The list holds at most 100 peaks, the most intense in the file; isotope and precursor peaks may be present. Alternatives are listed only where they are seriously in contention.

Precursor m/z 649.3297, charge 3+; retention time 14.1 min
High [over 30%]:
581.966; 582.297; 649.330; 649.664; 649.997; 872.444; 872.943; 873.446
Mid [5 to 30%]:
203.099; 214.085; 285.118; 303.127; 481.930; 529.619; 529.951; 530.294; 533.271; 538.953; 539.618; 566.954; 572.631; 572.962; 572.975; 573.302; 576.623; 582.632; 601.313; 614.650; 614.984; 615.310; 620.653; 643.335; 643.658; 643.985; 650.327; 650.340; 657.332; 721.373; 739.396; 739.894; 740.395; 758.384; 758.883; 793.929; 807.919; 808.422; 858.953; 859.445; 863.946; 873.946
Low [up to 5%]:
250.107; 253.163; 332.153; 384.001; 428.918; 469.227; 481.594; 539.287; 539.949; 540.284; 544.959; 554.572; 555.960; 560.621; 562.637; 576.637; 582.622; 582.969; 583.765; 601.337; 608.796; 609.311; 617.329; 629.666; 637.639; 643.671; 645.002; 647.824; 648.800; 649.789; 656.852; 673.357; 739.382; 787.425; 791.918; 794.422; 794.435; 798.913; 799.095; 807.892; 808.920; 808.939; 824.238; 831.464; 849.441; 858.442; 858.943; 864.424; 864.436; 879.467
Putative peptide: SGSAKVAFSAIRSTNHEPS [fairly high, 90%]
Theoretical neutral mass: 1944.9654 Da | Share of listed intensity explained: 56% | Cleavages seen: 8 of 18 | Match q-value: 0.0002 | Protein's organism: Mus musculus | Observed mass: 1944.967 Da | Order taken from the database: S1-G2, S3-A4, F8-N15, P18-S19
Peak labels:
203.099 y2
214.085 b3-H2O
285.118 b4-H2O
303.127 b4
530.294 b6
601.313 y17+++
601.337 b7
643.335 prec-H2O+++
643.658 prec-NH3+++
643.671 prec-H2O+++ isotope
649.330 prec+++
649.664 prec+++ isotope
649.997 prec+++ 2nd isotope
650.327 prec+++ 3rd isotope
673.357 b14-H2O++
739.396 b15++
739.894 b15++ isotope
740.395 b15++ 2nd isotope
758.384 y14++
758.883 y14++ isotope
798.913 b16-H2O++
807.919 b16++
849.441 y16-NH3++
863.946 b17-NH3++
872.444 b17++
872.943 b17++ isotope
873.446 b17++ 2nd isotope
873.946 b17++ 3rd isotope

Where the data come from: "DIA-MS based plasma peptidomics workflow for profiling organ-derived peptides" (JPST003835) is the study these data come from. Organism of origin: Mus musculus. The sample: material: cerebellum; extract: endogenous peptide extract. Sample preparation did not include digestion with a protease. Instrument = timsTOF HT.